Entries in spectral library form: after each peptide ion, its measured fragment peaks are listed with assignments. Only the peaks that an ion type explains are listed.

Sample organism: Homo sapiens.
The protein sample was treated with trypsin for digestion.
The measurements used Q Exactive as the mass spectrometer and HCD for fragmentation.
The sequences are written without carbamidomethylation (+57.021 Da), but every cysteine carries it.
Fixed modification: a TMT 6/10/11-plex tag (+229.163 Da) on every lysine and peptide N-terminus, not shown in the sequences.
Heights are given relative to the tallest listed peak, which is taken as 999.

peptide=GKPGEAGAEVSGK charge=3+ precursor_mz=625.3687
230.170 (999) = intact tag
322.729 (73) = b2²⁺
376.276 (206) = y1
433.297 (161) = y2
464.286 (182) = b5²⁺
499.806 (131) = b6²⁺
520.330 (400) = y3
528.317 (180) = b7²⁺
563.834 (143) = b8²⁺
616.455 (23) = a2
619.404 (112) = y4
628.355 (353) = b9²⁺
644.450 (65) = b2
740.920 (66) = b12-H2O²⁺
741.426 (104) = b12-H2O²⁺ iso1
748.440 (63) = y5
876.499 (73) = y7
927.557 (23) = b5
947.541 (31) = y8
1230.657 (128) = y11
1255.694 (26) = b9
Certainty: 0.99

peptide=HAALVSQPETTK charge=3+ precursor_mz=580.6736
199.108 (222) = internal PE-CO
216.097 (59) = internal SQ
219.636 (35) = b2²⁺
227.102 (174) = internal PE
230.170 (701) = intact tag
255.155 (280) = b3²⁺
311.697 (283) = b4²⁺
339.234 (43) = a1
361.232 (60) = b5²⁺
367.229 (272) = b1
376.275 (555) = y1
395.741 (39) = b6-H2O²⁺
402.735 (47) = y5²⁺
438.265 (357) = b2
457.759 (36) = y6-H2O²⁺
477.324 (260) = y2
508.301 (46) = b8-H2O²⁺
509.302 (999) = b3
578.370 (505) = y3
594.392 (139) = a4
622.387 (896) = b4
689.403 (127) = y4-H2O
707.412 (175) = y4
721.456 (261) = b5
790.476 (150) = b6-H2O
804.466 (480) = y5
918.538 (43) = b7-H2O
Certainty: 0.99

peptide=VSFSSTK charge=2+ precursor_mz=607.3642
120.081 (39) = imm F
230.170 (999) = intact tag
301.244 (219) = a1
329.238 (203) = b1
376.275 (302) = y1
388.275 (20) = a2
398.260 (18) = b2-H2O
416.270 (128) = b2
477.323 (62) = y2
535.342 (44) = a3
545.327 (22) = b3-H2O
563.339 (59) = b3
564.355 (96) = y3
598.357 (38) = p-H2O²⁺
622.377 (23) = a4
633.379 (17) = y4-H2O
650.371 (76) = b4
651.386 (118) = y4
719.394 (21) = b5-H2O
737.405 (55) = b5
798.454 (66) = y5
838.449 (33) = b6
867.474 (26) = y6-H2O
885.488 (249) = y6
Certainty: 0.99

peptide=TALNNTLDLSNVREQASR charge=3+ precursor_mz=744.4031
158.092 (66) = y1-NH3
175.119 (446) = y1
201.123 (34) = internal LS
230.170 (999) = intact tag
262.149 (32) = y2
303.224 (60) = a1
331.218 (151) = b1
402.255 (327) = b2
461.246 (75) = y4
515.336 (273) = b3
571.305 (61) = y10-H2O²⁺
580.312 (987) = y10²⁺
590.289 (145) = y5
629.382 (350) = b4
637.826 (52) = y11²⁺
729.363 (76) = y6-NH3
738.730 (157) = p-NH3³⁺
801.907 (47) = y14²⁺
816.474 (53) = a6
844.473 (202) = b6
858.931 (57) = y15²⁺
942.480 (73) = y8-NH3
950.994 (57) = y17²⁺
1029.505 (369) = y9-NH3
1055.555 (66) = b8-NH3
1072.581 (296) = b8
1142.594 (177) = y10-NH3
1185.656 (48) = b9
1257.619 (242) = y11-NH3
Certainty: 0.99

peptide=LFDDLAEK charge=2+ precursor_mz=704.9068
120.081 (102) = imm F
201.088 (11) = internal AE
230.170 (999) = intact tag
263.102 (10) = internal FD
315.260 (186) = a1
343.254 (248) = b1
376.276 (406) = y1
378.130 (31) = internal FDD
462.328 (34) = a2
487.306 (29) = y2-H2O
490.323 (104) = b2
505.318 (137) = y2
576.356 (142) = y3
605.350 (220) = b3
689.440 (236) = y4
695.901 (18) = p-H2O²⁺
720.377 (429) = b4
787.442 (11) = y5-NH3
804.467 (151) = y5
833.461 (115) = b5
904.493 (131) = b6
919.495 (78) = y6
1033.539 (107) = b7
1066.562 (107) = y7
Certainty: 0.99

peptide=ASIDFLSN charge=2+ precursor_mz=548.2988
120.081 (175) = imm F
133.061 (176) = y1
201.124 (19) = internal SI
202.082 (19) = y2-H2O
203.067 (136) = y2-NH3
220.093 (137) = y2
230.170 (143) = intact tag
273.213 (40) = a1
301.207 (79) = b1
360.245 (21) = a2
388.240 (130) = b2
473.329 (45) = a3
501.323 (61) = b3
616.351 (999) = b4
735.425 (112) = a5
763.419 (283) = b5
848.508 (19) = a6
876.506 (35) = b6
Certainty: 0.99